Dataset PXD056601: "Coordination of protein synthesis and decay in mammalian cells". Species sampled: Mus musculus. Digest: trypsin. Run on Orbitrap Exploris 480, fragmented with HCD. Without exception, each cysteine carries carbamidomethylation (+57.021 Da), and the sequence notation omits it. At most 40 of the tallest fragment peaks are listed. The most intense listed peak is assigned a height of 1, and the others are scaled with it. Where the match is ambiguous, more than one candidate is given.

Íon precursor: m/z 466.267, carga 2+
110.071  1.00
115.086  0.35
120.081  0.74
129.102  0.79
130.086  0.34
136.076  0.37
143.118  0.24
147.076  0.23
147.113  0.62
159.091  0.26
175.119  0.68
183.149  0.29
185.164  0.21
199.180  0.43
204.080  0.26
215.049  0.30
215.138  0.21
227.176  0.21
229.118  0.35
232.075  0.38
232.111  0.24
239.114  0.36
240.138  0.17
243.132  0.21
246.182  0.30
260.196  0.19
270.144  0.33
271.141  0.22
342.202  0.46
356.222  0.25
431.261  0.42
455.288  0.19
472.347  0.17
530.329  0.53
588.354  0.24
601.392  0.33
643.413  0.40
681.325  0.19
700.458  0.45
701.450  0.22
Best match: ACVELLVK (confidence 99%)
Chemical formula: C41H74N10O12S
Explained intensity: 30%
Bond coverage: 5 of 7
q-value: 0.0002
Organism: Mus musculus
Fragment assignments: y1-H2O+ = 129.102; y1-NH3+ = 130.086; y1+ = 147.113; a2+ = 204.080; b2+ = 232.075; y2+ = 246.182; int VEL = 342.202; int VELL = 455.288; y4+ = 472.347; y5+ = 601.392; y6+ = 700.458